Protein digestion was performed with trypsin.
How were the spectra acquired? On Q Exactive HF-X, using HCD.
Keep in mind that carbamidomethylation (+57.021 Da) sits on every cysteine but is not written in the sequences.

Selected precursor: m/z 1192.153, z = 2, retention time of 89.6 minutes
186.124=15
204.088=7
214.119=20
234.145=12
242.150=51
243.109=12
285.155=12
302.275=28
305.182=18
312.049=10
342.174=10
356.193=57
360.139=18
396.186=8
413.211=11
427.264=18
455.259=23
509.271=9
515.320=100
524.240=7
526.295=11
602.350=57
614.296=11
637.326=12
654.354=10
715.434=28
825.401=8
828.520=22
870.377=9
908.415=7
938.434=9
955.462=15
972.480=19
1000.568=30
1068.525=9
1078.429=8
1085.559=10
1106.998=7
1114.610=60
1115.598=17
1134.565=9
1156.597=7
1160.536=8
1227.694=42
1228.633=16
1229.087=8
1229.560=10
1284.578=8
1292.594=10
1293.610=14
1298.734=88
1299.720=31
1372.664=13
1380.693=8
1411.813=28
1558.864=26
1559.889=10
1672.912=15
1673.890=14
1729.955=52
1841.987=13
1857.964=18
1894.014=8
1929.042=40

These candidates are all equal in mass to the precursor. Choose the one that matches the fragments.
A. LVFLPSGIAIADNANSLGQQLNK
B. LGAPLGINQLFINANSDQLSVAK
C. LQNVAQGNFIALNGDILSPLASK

LQNVAQGNFIALNGDILSPLASK, choice C. b and y ions matched: 1 for A, 1 for B and 23 for C.

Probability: 0.99
Peak annotations:
int NV-CO 186.124
int NV 214.119
y2 234.145
b2 242.150
int QN 243.109
int NVA 285.155
y3 305.182
int QNV 342.174
b3 356.193
int QNVA 413.211
a4 427.264
b4 455.259
b5-NH3 509.271
y5 515.320
b5 526.295
y6 602.350
b6-NH3 637.326
b6 654.354
y7 715.434
y8 828.520
b9-NH3 955.462
b9 972.480
y10 1000.568
b10 1085.559
y11 1114.610
b11 1156.597
y12 1227.694
y13 1298.734
y14 1411.813
y15 1558.864
y16 1672.912
y17 1729.955
y19 1929.042